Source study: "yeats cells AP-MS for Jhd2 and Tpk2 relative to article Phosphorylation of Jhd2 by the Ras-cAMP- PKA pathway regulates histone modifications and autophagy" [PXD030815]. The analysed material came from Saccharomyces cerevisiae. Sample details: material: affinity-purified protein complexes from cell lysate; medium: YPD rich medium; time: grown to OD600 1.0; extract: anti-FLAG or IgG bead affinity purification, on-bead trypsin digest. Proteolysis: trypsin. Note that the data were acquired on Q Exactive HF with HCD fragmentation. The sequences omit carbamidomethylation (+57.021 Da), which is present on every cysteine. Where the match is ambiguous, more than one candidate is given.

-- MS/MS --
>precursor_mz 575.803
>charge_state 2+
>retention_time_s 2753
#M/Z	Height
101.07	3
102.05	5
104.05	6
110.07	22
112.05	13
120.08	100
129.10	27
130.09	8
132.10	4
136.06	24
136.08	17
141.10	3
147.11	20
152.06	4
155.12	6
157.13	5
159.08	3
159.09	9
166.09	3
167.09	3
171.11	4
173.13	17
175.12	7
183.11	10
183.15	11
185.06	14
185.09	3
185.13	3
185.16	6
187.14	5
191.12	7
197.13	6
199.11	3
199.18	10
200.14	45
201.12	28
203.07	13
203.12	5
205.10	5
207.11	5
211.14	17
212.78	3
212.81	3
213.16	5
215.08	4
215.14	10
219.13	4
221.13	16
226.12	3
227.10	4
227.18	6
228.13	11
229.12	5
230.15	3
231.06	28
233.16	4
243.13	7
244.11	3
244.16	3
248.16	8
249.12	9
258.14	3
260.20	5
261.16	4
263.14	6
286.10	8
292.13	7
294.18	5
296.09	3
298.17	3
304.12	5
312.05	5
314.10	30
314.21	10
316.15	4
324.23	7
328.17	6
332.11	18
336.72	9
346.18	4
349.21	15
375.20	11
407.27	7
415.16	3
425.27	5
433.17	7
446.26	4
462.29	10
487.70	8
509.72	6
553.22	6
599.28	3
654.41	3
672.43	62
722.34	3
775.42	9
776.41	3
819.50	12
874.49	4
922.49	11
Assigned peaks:
147.11	y1+
248.16	y2+
349.21	y3+
462.29	y4+
672.43	y6+
336.72	y6++
819.50	y7+
231.06	b2+
332.11	b3+
129.10	y1-H2O+
130.09	y1-NH3+
230.15	y2-H2O+
654.41	y6-H2O+
314.10	b3-H2O+
203.07	a2+
304.12	a3+
324.23	internal-PLL
328.17	internal-TFP-H2O
346.18	internal-TFP
120.08	imm. F
Match: DDTFPLLTTK
Est. probability: 99%
PTMs: none; Explained intensity: 40%; Bond coverage: 7 of 9; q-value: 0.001; Organism: Saccharomyces cerevisiae; Neutral mass: 1149.591 Da